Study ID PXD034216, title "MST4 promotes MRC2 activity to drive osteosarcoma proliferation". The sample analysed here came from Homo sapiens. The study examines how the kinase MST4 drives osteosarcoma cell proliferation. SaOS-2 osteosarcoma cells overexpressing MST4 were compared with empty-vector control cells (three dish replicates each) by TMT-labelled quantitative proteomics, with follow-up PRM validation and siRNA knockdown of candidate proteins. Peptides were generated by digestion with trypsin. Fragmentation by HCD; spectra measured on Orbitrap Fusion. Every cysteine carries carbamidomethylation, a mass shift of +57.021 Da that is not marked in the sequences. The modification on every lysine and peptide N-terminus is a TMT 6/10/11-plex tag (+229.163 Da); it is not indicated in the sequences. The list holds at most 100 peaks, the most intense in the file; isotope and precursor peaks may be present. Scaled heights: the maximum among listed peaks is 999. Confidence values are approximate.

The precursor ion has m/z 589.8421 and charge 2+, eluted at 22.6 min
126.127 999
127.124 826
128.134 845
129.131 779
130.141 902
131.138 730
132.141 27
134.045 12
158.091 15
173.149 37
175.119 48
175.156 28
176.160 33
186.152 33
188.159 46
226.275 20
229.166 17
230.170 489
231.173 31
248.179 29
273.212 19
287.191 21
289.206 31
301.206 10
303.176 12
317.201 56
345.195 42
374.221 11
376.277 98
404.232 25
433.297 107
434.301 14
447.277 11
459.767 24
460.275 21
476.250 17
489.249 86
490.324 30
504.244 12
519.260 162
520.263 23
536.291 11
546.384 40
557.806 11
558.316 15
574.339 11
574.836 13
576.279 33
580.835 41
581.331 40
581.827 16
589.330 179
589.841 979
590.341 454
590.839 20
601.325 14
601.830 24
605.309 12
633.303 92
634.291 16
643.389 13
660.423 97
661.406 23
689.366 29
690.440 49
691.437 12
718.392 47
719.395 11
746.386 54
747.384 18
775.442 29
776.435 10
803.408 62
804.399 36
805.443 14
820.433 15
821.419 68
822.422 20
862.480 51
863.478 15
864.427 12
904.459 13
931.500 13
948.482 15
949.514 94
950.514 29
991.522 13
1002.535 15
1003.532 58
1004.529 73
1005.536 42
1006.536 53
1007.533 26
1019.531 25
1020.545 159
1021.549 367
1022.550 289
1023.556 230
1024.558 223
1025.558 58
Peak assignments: 376.277: y1, 433.297: y2, 546.384: y3, 660.423: y4, 775.442: y5, 862.480: y6, 317.201: b1, 404.232: b2, 519.260: b3, 633.303: b4, 746.386: b5, 803.408: b6, 289.206: a1, 605.309: a4, 718.392: a5, 580.835: parent-H2O^2+, 589.841: parent^2+, 230.170: whole tag, 126.127: reporter ion, 127.124: reporter ion, 128.134: reporter ion, 129.131: reporter ion, 130.141: reporter ion, 131.138: reporter ion, 132.141: reporter ion isotope, 231.173: whole tag isotope, 434.301: y2 isotope, 520.263: b3 isotope, 581.331: parent-H2O^2+ isotope, 590.341: parent^2+ isotope, 590.839: parent^2+ 2nd isotope, 719.395: a5 isotope, 747.384: b5 isotope, 863.478: y6 isotope
Candidate sequences:
1. SSDNLGK (98%)
Elemental formula: C44[13C]8H89N11[15N]2O17 | Theoretical neutral mass: 1177.6708 Da | Intensity explained: 73% | Backbone bonds with an ion: 6 of 6 | From protein: Adhesion G-protein coupled receptor G6 (ADGRG6, Q86SQ4) | Protein positions: 1153-1159 | Taxon: Homo sapiens | Neutral mass: 1177.670 Da